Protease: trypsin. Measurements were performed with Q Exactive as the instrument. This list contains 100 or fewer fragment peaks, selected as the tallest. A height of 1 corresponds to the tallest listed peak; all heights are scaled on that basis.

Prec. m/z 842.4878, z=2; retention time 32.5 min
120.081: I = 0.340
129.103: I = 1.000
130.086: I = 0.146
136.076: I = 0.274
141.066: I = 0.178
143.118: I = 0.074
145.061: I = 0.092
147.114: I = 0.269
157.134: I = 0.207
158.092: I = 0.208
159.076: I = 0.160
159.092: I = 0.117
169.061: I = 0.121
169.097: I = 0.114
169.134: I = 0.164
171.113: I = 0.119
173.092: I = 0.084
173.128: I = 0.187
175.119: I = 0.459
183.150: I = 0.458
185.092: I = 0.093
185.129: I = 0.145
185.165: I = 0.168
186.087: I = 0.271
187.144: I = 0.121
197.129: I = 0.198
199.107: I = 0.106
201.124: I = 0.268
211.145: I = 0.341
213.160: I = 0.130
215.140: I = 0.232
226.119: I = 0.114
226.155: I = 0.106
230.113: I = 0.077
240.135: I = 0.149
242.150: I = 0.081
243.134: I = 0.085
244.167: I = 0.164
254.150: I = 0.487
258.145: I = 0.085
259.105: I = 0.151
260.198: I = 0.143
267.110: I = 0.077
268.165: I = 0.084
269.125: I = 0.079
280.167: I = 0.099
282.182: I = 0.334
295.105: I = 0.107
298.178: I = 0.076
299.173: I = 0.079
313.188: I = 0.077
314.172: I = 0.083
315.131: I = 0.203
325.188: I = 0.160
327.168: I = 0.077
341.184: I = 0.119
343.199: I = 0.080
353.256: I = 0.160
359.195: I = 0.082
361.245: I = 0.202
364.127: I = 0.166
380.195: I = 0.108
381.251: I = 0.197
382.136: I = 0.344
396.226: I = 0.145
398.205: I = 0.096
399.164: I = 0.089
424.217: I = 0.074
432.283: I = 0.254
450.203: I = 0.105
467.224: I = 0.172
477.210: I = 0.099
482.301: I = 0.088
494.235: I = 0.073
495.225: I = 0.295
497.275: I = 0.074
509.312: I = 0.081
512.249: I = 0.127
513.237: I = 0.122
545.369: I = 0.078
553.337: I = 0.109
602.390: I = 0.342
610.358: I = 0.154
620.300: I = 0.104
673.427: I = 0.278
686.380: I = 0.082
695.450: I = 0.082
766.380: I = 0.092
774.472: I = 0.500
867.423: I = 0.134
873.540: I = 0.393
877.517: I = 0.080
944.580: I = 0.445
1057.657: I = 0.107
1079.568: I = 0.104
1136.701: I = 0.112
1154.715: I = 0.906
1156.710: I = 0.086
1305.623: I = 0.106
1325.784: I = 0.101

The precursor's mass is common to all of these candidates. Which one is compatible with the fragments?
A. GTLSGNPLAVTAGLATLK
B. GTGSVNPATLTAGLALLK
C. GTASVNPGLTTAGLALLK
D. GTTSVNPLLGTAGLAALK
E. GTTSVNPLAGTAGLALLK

Option: A; peptide: GTLSGNPLAVTAGLATLK.

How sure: confident, 99%
Peak annotations: 147.114 y1, 260.198 y2, 361.245 y3, 432.283 y4, 545.369 y5, 602.390 y6, 673.427 y7, 774.472 y8, 873.540 y9, 944.580 y10, 1057.657 y11, 1154.715 y12, 1325.784 y14, 159.076 b2, 359.195 b4, 129.103 y1-H2O, 130.086 y1-NH3, 1136.701 y12-H2O, 141.066 b2-H2O, 254.150 b3-H2O, 341.184 b4-H2O, 398.205 b5-H2O, 512.249 b6-H2O, 513.237 b6-NH3, 244.167 a3, 230.113 int TAG, 240.135 int LSG-H2O, 242.150 int AGL, 258.145 int LSG, 259.105 int SGN, 269.125 int GNP, 282.182 int PLA, 313.188 int AGLA, 325.188 int NPL, 343.199 int AVTA, 381.251 int PLAV, 396.226 int NPLA, 482.301 int PLAVT, 553.337 int PLAVTA